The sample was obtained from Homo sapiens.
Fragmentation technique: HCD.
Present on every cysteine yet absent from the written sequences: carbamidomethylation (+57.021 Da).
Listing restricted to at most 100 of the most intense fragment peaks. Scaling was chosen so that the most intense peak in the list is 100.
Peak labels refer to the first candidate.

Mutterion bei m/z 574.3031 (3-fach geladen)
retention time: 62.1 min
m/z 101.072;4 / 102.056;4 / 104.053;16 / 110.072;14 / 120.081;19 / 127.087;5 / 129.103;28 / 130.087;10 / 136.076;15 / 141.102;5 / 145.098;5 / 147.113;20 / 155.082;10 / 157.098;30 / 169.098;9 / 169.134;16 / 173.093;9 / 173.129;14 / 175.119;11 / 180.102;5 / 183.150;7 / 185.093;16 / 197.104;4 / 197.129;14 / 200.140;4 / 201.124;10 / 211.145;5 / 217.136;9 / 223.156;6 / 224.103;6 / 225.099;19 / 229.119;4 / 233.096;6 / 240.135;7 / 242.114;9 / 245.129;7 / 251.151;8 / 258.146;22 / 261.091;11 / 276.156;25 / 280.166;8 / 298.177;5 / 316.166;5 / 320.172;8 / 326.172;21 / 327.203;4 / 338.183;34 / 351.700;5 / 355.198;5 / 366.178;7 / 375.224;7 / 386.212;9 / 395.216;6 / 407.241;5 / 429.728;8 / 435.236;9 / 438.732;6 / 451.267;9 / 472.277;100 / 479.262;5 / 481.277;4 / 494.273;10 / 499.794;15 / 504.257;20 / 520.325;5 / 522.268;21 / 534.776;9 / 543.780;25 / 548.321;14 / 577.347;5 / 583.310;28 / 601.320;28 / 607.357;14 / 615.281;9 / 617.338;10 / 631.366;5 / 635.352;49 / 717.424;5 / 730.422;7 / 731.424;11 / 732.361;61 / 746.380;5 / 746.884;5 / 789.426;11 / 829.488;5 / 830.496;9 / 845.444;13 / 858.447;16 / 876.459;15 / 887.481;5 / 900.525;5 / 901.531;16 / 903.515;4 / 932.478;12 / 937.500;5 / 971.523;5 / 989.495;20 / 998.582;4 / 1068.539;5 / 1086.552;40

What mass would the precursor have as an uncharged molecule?
In daltons, 1719.887, from (m/z − 1.00728) × 3.

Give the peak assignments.
y1+ +K 147.11 | y2+ +E 276.16 | y3+ +V 375.22 | y4+ +P 472.28 | y5+ +E 601.32 | y6+ +M 732.36 | y7+ +L 845.44 | y8+ +S 932.48 | y9+ +G 989.50 | y10+ +P 1086.55 | y10++ 543.78 | b2+ +SP 185.09 | b3+ +I 298.18 | b5+ +SH 522.27 | b6+ +L 635.35 | b8+ +PG 789.43 | b8++ 395.22 | b9+ +S 876.46 | b9++ 438.73 | y1-H2O+ 129.10 | y1-NH3+ 130.09 | y2-H2O+ 258.15 | y5-H2O+ 583.31 | y10-H2O+ 1068.54 | y10-H2O++ 534.78 | b3-H2O+ 280.17 | b5-H2O+ 504.26 | b6-H2O+ 617.34 | b8-H2O++ 386.21 | b9-H2O+ 858.45 | b9-H2O++ 429.73 | a2+ 157.10 | a5+ 494.27 | a6+ 607.36 | int. PG-CO 127.09 | int. PG 155.08 | int. PV-CO 169.13 | int. IS-CO 173.13 | int. PI-CO 183.15 | int. SH-CO 197.10 | int. PV 197.13 | int. IS 201.12 | int. PI 211.15 | int. HL-CO 223.16 | int. PGS-H2O 224.10 | int. SH 225.10 | int. VE 229.12 | int. ME-CO 233.10 | int. PGS 242.11 | int. HL 251.15 | int. ME 261.09 | int. ISH-H2O 320.17 | int. EPV 326.17 | int. ISH 338.18 | int. LPGS 355.20 | int. PISH 435.24 | int. ISHL 451.27 | int. PISHL 548.32 | int. PGSLME 615.28 | imm. E 102.06 | imm. M 104.05 | imm. H 110.07

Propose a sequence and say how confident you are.
1) SPISHLPGSLMEPVEK, probability 0.99

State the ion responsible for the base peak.
The peak at m/z 472.277 is the ion y4+, which here means the last 4 residues (PVEK), charge 1+.

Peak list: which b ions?
b2, b3, b5, b6, b8 and b9.

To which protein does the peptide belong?
FAST kinase domain-containing protein 4 (TBRG4, Q969Z0), residues 45 to 60.